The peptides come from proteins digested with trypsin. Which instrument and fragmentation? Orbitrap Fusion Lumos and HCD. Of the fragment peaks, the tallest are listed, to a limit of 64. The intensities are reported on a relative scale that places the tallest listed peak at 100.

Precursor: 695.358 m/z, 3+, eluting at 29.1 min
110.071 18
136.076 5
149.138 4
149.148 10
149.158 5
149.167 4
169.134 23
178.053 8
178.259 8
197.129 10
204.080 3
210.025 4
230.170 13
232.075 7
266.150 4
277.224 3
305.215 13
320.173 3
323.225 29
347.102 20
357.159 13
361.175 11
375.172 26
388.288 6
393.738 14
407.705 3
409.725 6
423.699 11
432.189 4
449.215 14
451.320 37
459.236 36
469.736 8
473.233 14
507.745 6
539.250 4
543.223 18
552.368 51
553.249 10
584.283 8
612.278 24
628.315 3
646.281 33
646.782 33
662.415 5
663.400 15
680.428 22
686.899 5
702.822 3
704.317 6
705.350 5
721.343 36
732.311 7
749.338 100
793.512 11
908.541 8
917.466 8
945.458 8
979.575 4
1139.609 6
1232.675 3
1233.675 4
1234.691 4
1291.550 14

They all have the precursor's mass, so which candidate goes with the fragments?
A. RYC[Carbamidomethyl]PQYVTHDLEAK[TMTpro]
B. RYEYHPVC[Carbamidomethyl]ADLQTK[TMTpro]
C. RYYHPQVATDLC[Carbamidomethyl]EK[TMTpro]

Answer: B, RYEYHPVC[Carbamidomethyl]ADLQTK[TMTpro]. Ion matches (b and y): 2 for A, 19 for B and 2 for C.

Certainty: 99%
Fragment assignments:
mz,ion
110.071,H immonium
136.076,Y immonium
169.134,PV-CO internal
197.129,PV internal
204.080,C[Carbamidomethyl]A-CO internal
232.075,C[Carbamidomethyl]A internal
305.215,intact tag
320.173,b(2)
347.102,C[Carbamidomethyl]AD internal
357.159,PVC[Carbamidomethyl] internal
375.172,b(5)²⁺
423.699,b(6)²⁺
432.189,b(3)-NH3
449.215,b(3)
451.320,y(1)
473.233,b(7)²⁺
543.223,PVC[Carbamidomethyl]AD internal
552.368,y(2)
553.249,b(8)²⁺
584.283,a(4)
612.278,b(4)
646.281,b(10)²⁺
646.782,b(10)²⁺ M+1
662.415,y(3)-H2O
663.400,y(3)-NH3
680.428,y(3)
702.822,b(11)²⁺
721.343,a(5)
732.311,b(5)-NH3
749.338,b(5)
793.512,y(4)
908.541,y(5)
917.466,a(7)
945.458,b(7)
979.575,y(6)
1139.609,y(7)
1291.550,b(10)